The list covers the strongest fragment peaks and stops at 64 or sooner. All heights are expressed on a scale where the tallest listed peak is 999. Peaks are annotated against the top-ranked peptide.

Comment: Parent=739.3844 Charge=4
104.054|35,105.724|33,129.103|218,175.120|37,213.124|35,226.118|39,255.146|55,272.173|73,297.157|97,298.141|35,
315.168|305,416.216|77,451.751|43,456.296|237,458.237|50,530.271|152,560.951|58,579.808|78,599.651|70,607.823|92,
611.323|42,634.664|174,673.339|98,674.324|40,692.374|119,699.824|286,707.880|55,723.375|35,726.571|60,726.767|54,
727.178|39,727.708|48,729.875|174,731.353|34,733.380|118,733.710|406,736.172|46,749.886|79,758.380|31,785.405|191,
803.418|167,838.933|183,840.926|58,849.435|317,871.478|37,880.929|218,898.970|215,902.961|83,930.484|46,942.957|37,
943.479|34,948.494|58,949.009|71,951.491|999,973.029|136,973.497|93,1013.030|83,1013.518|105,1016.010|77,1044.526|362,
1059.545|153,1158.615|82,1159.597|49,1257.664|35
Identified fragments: M immonium at 104.05, y1 at 175.12, y2-NH3 at 255.15, y2 at 272.17, b7^2+ at 416.22, y4 at 458.24, b9^2+ at 530.27, b10^2+ at 579.81, y17^3+ at 599.65, y13^2+ at 692.37, y14^2+ at 749.89, y15^2+ at 785.41, y16-NH3^2+ at 840.93, y16^2+ at 849.44, y17^2+ at 898.97, b8 at 930.48, b17^2+ at 943.48, y18^2+ at 948.49, y19^2+ at 1013.03, b9 at 1059.55, b10 at 1158.62, b11 at 1257.66
Match: FGREIMPVEVVQADGTRAPVKTDEGPR [90%]
Modifications: none | Elemental formula: C127H208N38O41S | Calculated monoisotopic mass: 2953.5080 Da | Backbone bonds with an ion: 12 of 26 | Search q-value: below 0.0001 | Taxon: Acididesulfobacillus acetoxydans | Order taken from the database: F1-P7, G15-R17, A18-D23, E24-G25

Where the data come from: The biological source of the sample is Acididesulfobacillus acetoxydans. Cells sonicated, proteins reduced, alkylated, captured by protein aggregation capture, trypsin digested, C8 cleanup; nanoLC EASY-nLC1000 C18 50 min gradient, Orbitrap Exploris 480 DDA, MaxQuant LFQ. For digestion, trypsin was used. The instrument in this experiment was Orbitrap Exploris 480; ions were fragmented by HCD.